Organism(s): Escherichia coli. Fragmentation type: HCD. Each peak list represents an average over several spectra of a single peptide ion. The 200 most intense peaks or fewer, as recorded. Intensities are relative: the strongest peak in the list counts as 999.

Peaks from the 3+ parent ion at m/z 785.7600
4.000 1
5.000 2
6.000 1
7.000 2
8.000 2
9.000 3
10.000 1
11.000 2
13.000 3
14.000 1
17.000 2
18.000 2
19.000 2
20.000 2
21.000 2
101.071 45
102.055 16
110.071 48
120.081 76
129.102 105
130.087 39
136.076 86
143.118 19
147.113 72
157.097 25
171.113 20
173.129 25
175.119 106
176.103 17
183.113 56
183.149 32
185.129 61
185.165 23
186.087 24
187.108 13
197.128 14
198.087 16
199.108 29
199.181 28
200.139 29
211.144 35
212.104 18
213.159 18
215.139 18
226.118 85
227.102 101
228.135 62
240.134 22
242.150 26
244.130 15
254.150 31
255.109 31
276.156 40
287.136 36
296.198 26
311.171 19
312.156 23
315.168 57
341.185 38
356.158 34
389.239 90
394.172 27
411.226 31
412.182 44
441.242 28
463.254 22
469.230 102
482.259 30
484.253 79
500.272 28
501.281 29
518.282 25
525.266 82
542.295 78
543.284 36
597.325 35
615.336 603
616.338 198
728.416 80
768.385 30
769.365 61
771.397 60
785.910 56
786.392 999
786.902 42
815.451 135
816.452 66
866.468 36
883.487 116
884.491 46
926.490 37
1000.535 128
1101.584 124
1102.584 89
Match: AGVSN[Deamidated]LLDILSAVTGQSIPELEK (confidence 99%)
Calculated monoisotopic mass: 2354.2581 Da | Explained intensity: 55% | Cleavages seen: 13 of 22 | Source protein: Tryptophan--tRNA ligase (trpS, P00954)
Fragment ions: 101.071 [a2], 102.055 [immonium E], 129.102 [y1-18], 130.087 [y1-17], 143.118 [AV-28 internal], 147.113 [y1], 157.097 [GV internal], 171.113 [AV internal], 183.149 [IP-28 internal], 186.087 [GQ internal], 187.108 [VS internal], 199.108 [PE-28 internal], 200.139 [a3], 211.144 [IP internal], 226.118 [GVS-18 internal], 227.102 [PE internal], 228.135 [b3], 244.130 [GVS internal], 276.156 [y2], 287.136 [TGQ internal], 315.168 [b4], 389.239 [y3], 412.182 [b5-18], 463.254 [y8-18^2], 469.230 [PELE internal], 500.272 [y4-18], 518.282 [y4], 525.266 [b6-18], 542.295 [y10-18^2], 543.284 [b6], 597.325 [y5-18], 615.336 [y5], 616.338 [y5 M+1], 728.416 [y6], 771.397 [b8], 815.451 [y7], 816.452 [y7 M+1], 866.468 [b9-18], 926.490 [y8-17], 1000.535 [y9], 1101.584 [y10], 1102.584 [y10 M+1]